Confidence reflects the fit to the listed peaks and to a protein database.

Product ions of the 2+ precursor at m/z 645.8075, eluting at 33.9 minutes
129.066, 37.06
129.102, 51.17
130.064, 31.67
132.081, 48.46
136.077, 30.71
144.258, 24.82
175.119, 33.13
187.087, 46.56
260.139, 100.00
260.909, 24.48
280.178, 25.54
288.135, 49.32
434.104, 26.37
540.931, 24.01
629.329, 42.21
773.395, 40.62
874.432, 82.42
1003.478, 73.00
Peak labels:
175.119 → y(1)
260.139 → a(2)
288.135 → b(2)
629.329 → y(6)
773.395 → y(8)
874.432 → y(9)
1003.478 → y(10)
Match: TWETGSPNGVSR
Certainty: high, 90%
Lower-ranked matches: none found
Modifications: none
Theoretical neutral mass: 1289.6000 Da
Mass error: +0.3 ppm
Explained intensity: 53%
Precursor neutral mass: 1289.600 Da
Stretches of unproven order: T1-W2, G5-S6, P7-S11

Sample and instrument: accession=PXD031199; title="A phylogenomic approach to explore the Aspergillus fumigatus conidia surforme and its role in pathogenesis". The sample: material: conidial surface peptides (trypsin shaving); medium: potato dextrose agar. enzyme=trypsin. Source instrument: Q Exactive HF.